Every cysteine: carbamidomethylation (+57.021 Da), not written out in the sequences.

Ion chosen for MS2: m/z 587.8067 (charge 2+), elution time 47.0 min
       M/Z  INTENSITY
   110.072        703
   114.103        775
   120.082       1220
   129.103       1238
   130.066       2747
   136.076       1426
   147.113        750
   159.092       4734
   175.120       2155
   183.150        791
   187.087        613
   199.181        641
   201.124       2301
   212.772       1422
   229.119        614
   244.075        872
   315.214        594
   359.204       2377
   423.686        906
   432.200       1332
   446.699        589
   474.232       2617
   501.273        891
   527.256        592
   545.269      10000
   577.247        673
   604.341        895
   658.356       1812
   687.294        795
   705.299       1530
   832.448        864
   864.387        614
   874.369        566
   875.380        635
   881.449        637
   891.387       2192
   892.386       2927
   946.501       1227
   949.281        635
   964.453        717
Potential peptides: {"DLNDLQSTLR": "90%"}
Explained intensity: 14%
Bonds covered: 4 of 9
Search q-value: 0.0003
Order not shown by the fragments: D1-L2, D4-L5, Q6-L9
Peak identities:
a2	201.124
y1	175.120
y8	946.501
y5	604.341
y7	832.448
b2	229.119

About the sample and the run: The sample material stems from Danio rerio. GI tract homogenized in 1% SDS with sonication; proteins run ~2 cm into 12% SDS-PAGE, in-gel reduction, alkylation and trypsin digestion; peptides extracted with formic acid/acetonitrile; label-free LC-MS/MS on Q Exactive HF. Recorded for this sample: material: gastrointestinal tract. Enzyme: trypsin. Fragment spectra were generated by HCD and measured on Q Exactive HF.